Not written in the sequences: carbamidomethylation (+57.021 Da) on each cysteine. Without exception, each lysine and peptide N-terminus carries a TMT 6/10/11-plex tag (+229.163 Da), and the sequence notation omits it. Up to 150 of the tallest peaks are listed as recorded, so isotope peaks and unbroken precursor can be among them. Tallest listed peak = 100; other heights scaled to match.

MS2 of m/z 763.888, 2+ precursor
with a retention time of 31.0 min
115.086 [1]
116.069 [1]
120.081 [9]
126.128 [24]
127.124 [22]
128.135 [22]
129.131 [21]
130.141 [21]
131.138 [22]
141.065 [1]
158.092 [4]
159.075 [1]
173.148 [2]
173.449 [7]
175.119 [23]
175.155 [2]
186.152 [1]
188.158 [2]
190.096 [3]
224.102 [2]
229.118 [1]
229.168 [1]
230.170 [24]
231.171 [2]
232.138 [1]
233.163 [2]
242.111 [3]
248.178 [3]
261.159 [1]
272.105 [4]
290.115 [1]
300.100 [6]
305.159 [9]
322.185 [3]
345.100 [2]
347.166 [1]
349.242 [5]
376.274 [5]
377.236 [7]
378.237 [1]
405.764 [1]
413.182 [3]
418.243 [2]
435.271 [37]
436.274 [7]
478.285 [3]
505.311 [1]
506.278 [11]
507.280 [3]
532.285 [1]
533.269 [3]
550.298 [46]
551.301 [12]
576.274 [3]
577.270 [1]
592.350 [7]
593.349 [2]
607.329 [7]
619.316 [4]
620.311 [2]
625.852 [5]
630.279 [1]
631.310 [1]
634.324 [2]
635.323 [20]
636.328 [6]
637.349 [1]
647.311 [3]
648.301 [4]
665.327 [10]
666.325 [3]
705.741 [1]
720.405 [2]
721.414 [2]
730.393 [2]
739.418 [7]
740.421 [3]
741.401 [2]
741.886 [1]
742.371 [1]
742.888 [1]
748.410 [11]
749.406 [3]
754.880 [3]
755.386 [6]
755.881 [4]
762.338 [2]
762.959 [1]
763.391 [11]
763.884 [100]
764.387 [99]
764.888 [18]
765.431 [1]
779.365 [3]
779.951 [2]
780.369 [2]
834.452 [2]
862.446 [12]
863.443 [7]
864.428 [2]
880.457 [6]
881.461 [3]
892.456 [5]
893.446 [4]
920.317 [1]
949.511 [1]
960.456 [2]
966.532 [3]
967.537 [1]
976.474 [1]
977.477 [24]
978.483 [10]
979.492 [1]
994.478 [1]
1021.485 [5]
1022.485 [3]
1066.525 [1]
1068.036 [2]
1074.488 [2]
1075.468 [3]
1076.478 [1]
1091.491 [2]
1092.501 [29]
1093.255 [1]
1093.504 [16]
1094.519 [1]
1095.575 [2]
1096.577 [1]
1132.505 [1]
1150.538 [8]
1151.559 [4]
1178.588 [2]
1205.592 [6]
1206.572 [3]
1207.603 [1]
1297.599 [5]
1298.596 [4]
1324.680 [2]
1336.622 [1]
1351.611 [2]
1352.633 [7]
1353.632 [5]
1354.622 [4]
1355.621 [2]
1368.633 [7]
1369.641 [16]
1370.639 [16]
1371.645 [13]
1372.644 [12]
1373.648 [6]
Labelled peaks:
imm. F: 120.081
reporter ion: 126.128
reporter ion: 127.124
reporter ion: 128.135
reporter ion: 129.131
reporter ion: 130.141
reporter ion: 131.138
y1-NH3+: 158.092
y1+: 175.119
internal-DL: 229.118
whole tag: 230.170
whole tag isotope: 231.171
internal-LF-CO: 233.163
internal-LF: 261.159
y2-NH3+: 305.159
y2+: 322.185
internal-NN(+0.98)D: 345.100
a1+: 349.242
b1+: 377.236
b1+ isotope: 378.237
y3-NH3+: 418.243
y3+: 435.271
y3+ isotope: 436.274
a2+: 478.285
b2+: 506.278
b2+ isotope: 507.280
y4-H2O+: 532.285
y4-NH3+: 533.269
y4+: 550.298
y4+ isotope: 551.301
a3+: 607.329
b3+: 635.323
b3+ isotope: 636.328
y5-H2O+: 647.311
y5-NH3+: 648.301
y5+: 665.327
y5+ isotope: 666.325
b4-H2O+: 730.393
b4+: 748.410
b4+ isotope: 749.406
p-H2O++: 754.880
p-NH3++: 755.386
p-NH3++ isotope: 755.881
p++: 763.884
p++ isotope: 764.387
p++ 2nd isotope: 764.888
y6+: 779.365
y6+ isotope: 780.369
a5+: 834.452
b5+: 862.446
b5+ isotope: 863.443
y7+: 892.456
b6-NH3+: 960.456
b6+: 977.477
b6+ isotope: 978.483
b6+ 2nd isotope: 979.492
y8+: 1021.485
y8+ isotope: 1022.485
b7-H2O+: 1074.488
b7-NH3+: 1075.468
b7-NH3+ isotope: 1076.478
b7+: 1092.501
b7+ isotope: 1093.504
y9-H2O+: 1132.505
y9+: 1150.538
b8+: 1205.592
b9+: 1352.633
b9+ isotope: 1353.632
Best candidate: FEELNN(+0.98)DLFR - very high
PTMs: deamidation on N6
Formula: C66[13C]4H104N15[15N]O22
Monoisotopic mass: 1525.7616 Da
Share of listed intensity explained: 76%
Cleavages seen: 9 of 9
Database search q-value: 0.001
Observed mass: 1525.761 Da

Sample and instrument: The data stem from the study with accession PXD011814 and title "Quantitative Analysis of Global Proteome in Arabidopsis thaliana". The specimen is from Arabidopsis thaliana. Conditions of this sample: material: seedling. The digesting enzyme was trypsin. Instrument: Q Exactive (fragmentation by HCD).